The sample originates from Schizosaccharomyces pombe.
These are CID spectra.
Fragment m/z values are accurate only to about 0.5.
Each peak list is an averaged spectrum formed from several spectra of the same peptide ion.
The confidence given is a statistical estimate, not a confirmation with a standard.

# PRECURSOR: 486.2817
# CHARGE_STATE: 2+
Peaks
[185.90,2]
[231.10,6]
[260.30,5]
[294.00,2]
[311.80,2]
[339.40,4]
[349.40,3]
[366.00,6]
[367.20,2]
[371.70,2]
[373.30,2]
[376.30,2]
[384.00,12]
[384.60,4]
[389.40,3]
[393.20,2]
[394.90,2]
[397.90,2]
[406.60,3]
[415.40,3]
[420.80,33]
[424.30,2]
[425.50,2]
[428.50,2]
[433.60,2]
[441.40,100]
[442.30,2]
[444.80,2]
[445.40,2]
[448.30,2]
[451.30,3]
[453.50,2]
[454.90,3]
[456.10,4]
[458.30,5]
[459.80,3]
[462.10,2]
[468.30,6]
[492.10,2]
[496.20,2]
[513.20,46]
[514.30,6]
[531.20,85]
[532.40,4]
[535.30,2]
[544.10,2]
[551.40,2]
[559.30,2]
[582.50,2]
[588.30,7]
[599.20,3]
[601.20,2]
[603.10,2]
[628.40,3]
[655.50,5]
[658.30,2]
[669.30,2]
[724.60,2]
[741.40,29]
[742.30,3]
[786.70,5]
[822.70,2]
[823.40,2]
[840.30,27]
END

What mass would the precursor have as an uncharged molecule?
Subtract 1.00728 from the m/z and multiply the result by 2: 970.549 Da.

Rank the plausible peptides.
ANPTFPIVL
Confidence: confident, 99%

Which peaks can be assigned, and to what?
231.10 = y2; 384.00 = b4; 441.40 = y4; 442.30 = y4 isotope; 513.20 = b5-H2O; 531.20 = b5; 588.30 = y5; 628.40 = b6; 741.40 = b7; 742.30 = b7 isotope; 823.40 = b8-NH3; 840.30 = b8

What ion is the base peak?
m/z 441.40 is due to y4, that is, the last 4 residues (PIVL), charge 1+.